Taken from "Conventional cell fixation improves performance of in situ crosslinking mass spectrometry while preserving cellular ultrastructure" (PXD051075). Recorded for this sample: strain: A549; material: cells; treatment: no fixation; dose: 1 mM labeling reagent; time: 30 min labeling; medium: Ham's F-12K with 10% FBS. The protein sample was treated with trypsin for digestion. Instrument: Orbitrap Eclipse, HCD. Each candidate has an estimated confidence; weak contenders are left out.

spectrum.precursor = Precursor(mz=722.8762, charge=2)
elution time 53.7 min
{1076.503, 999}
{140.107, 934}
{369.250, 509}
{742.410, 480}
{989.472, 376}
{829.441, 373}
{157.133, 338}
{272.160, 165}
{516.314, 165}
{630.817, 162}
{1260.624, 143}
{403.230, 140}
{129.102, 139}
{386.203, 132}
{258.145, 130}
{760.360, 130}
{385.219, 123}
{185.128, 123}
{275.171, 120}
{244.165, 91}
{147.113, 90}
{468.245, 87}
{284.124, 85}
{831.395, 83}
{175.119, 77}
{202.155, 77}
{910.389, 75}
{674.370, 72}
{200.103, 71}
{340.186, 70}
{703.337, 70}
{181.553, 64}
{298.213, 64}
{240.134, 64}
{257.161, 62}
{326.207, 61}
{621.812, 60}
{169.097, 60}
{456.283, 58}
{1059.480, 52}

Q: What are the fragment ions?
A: y1-18 = 129.102 | y1 = 147.113 | a2 = 157.133 | b2 = 185.128 | internal K(prop)S-28 = 244.165 | y2-18 = 257.161 | y2-17 = 258.145 | internal K(prop)S = 272.160 | y2 = 275.171 | internal LK(prop) = 298.213 | internal PEL = 340.186 | b3 = 369.250 | y3-18 = 385.219 | y3-17 = 386.203 | y3 = 403.230 | b4 = 456.283 | internal PELQ = 468.245 | y4 = 516.314 | y10-18(2+) = 621.812 | y10(2+) = 630.817 | b6 = 703.337 | y6 = 742.410 | y7 = 829.441 | y8 = 989.472 | y9-17 = 1059.480 | y9 = 1076.503 | y10 = 1260.624

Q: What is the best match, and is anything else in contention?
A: {"ALK(prop)SC(cam)SPELQQK": "good, 90%"}

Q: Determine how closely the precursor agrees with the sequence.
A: The deviation from the calculated m/z of 722.8769 is -0.9 ppm.